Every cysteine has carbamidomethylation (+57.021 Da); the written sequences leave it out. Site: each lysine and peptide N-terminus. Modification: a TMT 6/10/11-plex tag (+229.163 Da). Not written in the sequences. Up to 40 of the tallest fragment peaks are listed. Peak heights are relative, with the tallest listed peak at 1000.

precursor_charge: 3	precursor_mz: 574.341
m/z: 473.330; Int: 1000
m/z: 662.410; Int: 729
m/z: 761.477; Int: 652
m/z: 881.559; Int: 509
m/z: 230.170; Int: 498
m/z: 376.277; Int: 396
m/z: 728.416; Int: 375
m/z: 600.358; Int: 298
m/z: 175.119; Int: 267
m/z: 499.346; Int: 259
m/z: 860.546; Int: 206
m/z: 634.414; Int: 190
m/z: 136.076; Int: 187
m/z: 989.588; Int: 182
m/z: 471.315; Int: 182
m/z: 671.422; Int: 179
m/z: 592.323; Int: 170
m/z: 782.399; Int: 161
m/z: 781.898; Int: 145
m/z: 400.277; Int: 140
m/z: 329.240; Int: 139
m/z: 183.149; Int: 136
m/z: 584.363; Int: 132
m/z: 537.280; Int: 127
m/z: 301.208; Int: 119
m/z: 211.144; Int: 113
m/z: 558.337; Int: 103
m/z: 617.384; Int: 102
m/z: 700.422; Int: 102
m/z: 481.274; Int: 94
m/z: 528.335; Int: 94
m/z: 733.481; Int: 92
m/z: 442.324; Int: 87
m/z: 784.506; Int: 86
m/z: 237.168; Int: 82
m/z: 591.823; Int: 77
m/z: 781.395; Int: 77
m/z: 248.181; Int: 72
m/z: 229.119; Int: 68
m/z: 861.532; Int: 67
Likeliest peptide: VLGYVVEMQPK
Confidence: secure
Chemical formula: C74[13C]8H135N15[15N]2O20S | Calculated mass: 1719.9999 Da | Intensity explained: 56% | Backbone bonds with an ion: 9 of 10 | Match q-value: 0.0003 | From protein: Titin (TTN, Q8WZ42) | Location: 25171-25181 | Species: Homo sapiens | Neutral mass: 1720.001 Da | Order not shown by the fragments: M8-Q9
What each peak is: y1 376.277; y2 473.330; y2 2+ 237.168; b1 329.240; b2 442.324; b3 499.346; b4 662.410; b5 761.477; b6 860.546; b7 989.588; y3-NH3 584.363; a4 634.414; a5 733.481; VE internal 229.119; Y immonium 136.076; tag ion 230.170
Probable co-eluting peptide: AVAEQIPLLVQGVR (3+), giving y1 175.119; b2 400.277; b3 471.315; y5 558.337; b4 600.358; y6 671.422; b5 728.416; y7 784.506; y8 881.559

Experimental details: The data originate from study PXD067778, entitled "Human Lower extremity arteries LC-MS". Sampled organism(s): Homo sapiens. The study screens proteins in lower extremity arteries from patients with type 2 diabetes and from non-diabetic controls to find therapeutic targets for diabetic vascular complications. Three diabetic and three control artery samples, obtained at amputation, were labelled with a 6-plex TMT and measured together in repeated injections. Sample conditions: material: lower extremity artery. The digestion used trypsin. Instrument used: TripleTOF 5600. Fragmentation used: HCD.